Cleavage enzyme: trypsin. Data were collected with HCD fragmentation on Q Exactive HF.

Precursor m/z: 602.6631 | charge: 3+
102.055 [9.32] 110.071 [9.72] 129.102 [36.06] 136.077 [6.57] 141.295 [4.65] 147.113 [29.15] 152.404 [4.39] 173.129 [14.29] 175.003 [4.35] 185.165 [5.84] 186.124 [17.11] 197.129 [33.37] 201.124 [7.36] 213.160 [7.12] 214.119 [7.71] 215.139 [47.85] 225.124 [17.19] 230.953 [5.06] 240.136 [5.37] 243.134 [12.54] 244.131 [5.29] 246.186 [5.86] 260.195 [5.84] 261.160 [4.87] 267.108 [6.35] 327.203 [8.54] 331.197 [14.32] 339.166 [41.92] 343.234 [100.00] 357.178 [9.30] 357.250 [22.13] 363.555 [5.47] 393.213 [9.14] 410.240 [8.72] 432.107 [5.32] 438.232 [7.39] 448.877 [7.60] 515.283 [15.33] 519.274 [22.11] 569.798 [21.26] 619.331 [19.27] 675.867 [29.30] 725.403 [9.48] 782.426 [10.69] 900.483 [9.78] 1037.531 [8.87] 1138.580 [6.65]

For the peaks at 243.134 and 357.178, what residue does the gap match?
Observed difference: 114.044. Matching residue: asparagine (N). Residue mass: 114.043.

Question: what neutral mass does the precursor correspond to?
First m/z − 1.00728, then × 3: 1804.967 Da.

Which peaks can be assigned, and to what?
147.113 y1
331.197 y3
515.283 y5
900.483 y8
1037.531 y9
519.274 y9++
1138.580 y10
569.798 y10++
619.331 y11++
675.867 y12++
725.403 y13++
782.426 y14++
243.134 b2
357.178 b3
129.102 y1-H2O
225.124 b2-H2O
339.166 b3-H2O
438.232 b4-H2O
102.055 a1
215.139 a2
173.129 internal VT-CO
185.165 internal VL-CO
186.124 internal NV-CO
201.124 internal VT
213.160 internal VL
214.119 internal NV
267.108 internal HE
327.203 internal LNV
410.240 internal KPSP
110.071 Imm-H

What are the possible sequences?
ELNVLVTHEQKPSPSK
Est. probability: 0.99

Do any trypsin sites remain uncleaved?
No missed cleavages.

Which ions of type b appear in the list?
b2 and b3.

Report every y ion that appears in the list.
y1, y3, y5, y8, y9, y10, y11, y12, y13 and y14.